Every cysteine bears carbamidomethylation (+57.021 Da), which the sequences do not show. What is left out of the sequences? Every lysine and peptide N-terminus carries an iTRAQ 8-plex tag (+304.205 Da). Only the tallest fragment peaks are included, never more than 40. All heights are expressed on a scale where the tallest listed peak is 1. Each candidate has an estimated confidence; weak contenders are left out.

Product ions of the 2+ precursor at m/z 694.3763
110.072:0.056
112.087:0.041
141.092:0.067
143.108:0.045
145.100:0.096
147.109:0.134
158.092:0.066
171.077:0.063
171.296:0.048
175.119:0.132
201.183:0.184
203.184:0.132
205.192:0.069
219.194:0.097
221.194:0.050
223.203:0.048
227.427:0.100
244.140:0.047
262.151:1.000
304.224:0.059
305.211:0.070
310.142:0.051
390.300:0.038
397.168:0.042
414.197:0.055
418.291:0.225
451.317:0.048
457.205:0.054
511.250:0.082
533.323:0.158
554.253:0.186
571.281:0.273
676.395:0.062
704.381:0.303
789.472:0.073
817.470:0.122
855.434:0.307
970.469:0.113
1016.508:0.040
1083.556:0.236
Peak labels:
* 175.12 = y1
* 262.15 = y2
* 571.28 = y5
* 855.43 = y8
* 970.47 = y9
* 418.29 = b1
* 533.32 = b2
* 704.38 = b4
* 817.47 = b5
* 158.09 = y1-17
* 244.14 = y2-18
* 457.21 = y4-17
* 554.25 = y5-17
* 390.30 = a1
* 676.40 = a4
* 789.47 = a5
* 310.14 = internal PPD
* 397.17 = internal PPDS
* 112.09 = imm R-17
* 305.21 = whole tag
Leading candidate: LDGNLPPDSR (99%)
Modified residues: only the fixed ones
Precursor mass error: -2.1 ppm
Explained intensity: 66%
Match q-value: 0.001
Residues whose order the peaks leave open: G3-N4, P6-D8

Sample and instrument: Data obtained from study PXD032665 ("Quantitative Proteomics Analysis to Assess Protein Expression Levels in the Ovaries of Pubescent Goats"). Organism of origin: Capra hircus. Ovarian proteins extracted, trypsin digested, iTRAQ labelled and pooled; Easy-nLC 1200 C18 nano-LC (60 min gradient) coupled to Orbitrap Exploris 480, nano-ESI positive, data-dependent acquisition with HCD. The sample: strain: Anhui white goat; material: ovary; itraq mix: prepubertal and pubertal ovaries. Proteins were digested with trypsin.